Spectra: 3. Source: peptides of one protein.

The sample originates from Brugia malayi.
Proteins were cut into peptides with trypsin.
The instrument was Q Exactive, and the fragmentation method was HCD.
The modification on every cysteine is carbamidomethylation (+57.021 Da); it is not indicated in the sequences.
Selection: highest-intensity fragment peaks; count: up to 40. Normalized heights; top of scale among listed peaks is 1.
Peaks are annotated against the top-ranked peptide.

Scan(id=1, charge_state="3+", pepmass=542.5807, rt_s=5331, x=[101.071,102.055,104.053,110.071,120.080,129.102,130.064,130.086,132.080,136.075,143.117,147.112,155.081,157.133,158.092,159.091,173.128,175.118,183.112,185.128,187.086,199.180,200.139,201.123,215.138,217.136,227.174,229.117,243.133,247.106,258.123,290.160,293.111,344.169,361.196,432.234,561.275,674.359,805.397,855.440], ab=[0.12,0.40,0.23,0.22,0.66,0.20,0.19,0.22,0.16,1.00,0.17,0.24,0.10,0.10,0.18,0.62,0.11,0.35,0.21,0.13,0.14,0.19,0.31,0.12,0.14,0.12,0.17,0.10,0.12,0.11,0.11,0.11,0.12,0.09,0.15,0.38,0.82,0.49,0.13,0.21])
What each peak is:
mz,ion
175.118,y1
361.196,y2
432.234,y3
561.275,y4
674.359,y5
805.397,y6
229.117,b2
158.092,y1-NH3
344.169,y2-NH3
201.123,a2
215.138,IE-CO internal
243.133,IE internal
258.123,AW internal
293.111,EY internal
102.055,E immonium
104.053,M immonium
136.075,Y immonium
159.091,W immonium
Call: LDNGEYEMIEAWR
Assignment confidence: almost certain, 99%

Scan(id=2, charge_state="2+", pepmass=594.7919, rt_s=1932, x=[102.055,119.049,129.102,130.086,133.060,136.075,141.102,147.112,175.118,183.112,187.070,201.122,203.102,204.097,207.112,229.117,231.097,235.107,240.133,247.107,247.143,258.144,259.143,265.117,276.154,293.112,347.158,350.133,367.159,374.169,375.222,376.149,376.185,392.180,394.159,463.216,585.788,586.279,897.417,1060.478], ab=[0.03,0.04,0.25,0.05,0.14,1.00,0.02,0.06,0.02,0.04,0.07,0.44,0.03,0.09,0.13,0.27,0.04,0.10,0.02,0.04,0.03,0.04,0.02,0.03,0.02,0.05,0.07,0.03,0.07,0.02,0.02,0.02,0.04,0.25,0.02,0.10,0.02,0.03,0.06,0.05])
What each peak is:
mz,ion
147.112,y1
276.154,y2
375.222,y3
897.417,y7
1060.478,y8
129.102,y1-H2O
130.086,y1-NH3
258.144,y2-H2O
376.185,b3-NH3
585.788,p-H2O 2+
586.279,p-NH3 2+
374.169,YEV-H2O internal
376.149,YTE-H2O internal
392.180,YEV internal
394.159,YTE internal
102.055,E immonium
136.075,Y immonium
Call: KYTEYEVEK
Assignment confidence: almost certain, 99%

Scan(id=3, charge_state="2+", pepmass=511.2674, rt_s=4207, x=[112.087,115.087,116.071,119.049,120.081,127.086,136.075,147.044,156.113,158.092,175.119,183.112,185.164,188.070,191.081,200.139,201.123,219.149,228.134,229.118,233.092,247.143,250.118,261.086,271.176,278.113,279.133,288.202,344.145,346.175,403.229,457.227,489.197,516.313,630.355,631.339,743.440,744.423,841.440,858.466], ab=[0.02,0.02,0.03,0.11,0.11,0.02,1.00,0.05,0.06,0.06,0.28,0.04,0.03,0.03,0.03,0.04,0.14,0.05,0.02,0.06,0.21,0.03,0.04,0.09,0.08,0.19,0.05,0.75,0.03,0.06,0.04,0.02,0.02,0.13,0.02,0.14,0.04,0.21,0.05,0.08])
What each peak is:
mz,ion
175.119,y1
288.202,y2
403.229,y3
516.313,y4
631.339,y5
744.423,y6
858.466,y7
278.113,b2
158.092,y1-NH3
271.176,y2-NH3
841.440,y7-NH3
261.086,b2-NH3
489.197,b4-NH3
250.118,a2
200.139,NL-CO internal
201.123,LD-CO internal
228.134,NL internal
229.118,LD internal
344.145,DLD internal
457.227,LDLD internal
112.087,R-NH3 immonium
136.075,Y immonium
Call: YNLDLDIR
Assignment confidence: almost certain, 99%

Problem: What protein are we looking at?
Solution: glutamate dehydrogenase [NAD(P)(+)] (bma-gdh-1.1, A0A0K0JSW1).

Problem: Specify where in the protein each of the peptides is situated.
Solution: LDNGEYEMIEAWR (109-121), KYTEYEVEK (177-185), YNLDLDIR (513-520).

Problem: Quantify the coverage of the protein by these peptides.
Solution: The sequence coverage is 30 of 543 residues, equal to 6%.